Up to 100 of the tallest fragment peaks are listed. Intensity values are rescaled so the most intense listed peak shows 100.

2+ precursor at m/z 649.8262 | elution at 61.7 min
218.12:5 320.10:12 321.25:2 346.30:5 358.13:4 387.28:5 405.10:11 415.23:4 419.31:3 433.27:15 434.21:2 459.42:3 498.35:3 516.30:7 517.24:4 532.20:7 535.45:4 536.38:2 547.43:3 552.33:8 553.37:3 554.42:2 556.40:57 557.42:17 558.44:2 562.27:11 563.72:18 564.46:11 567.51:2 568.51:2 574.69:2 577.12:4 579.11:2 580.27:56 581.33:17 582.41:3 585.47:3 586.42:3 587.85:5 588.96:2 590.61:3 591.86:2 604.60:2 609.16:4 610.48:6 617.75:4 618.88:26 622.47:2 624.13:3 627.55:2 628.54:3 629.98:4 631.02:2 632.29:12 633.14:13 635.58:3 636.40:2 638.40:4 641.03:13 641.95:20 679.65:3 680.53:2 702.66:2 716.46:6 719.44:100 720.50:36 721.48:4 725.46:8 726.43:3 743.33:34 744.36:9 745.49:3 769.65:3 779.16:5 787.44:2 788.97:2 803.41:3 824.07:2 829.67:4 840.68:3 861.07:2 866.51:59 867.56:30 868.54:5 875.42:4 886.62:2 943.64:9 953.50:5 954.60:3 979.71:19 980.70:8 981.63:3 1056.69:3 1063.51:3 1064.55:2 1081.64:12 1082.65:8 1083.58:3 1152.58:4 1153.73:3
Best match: GDM[Oxidation]LFYPLGAAK 99%
Mods: oxidation on M3
Chemical formula: C60H91N13O17S
Calculated mass: 1297.6377 Da
Precursor error: +0.1 ppm
Bonds covered: 9 of 11
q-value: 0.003
Neutral mass: 1297.638 Da
Stretches of unproven order: G1-D2, G9-A10
Peak assignments:
218.12: y2
320.10: b3
346.30: y4
415.23: b4-H2O
433.27: b4
434.21: b4+i
459.42: y5
552.33: a5
556.40: y6
557.42: y6+i
562.27: b5-H2O
563.72: y10^2
580.27: b5
581.33: b5+i
641.03: precursor-H2O^2
719.44: y7
720.50: y7+i
743.33: b6
744.36: b6+i
866.51: y8
867.56: y8+i
953.50: b8
954.60: b8+i
979.71: y9
980.70: y9+i
1063.51: b10-H2O
1081.64: b10
1082.65: b10+i
1152.58: b11
1153.73: b11+i

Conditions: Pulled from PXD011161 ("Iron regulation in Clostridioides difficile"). Species of origin: Clostridioides difficile 050-P50-2011. Sample details: material: cells (cytoplasmic proteome); genotype: wild type; treatment: high iron; dose: 15 µM iron; time: exponential growth phase; medium: Clostridium difficile minimal medium (CDMM). Digestion protease: trypsin. Spectra were acquired by CID fragmentation; the instrument was LTQ Orbitrap Elite. Fragment masses are of low resolution, good to about 0.5 m/z.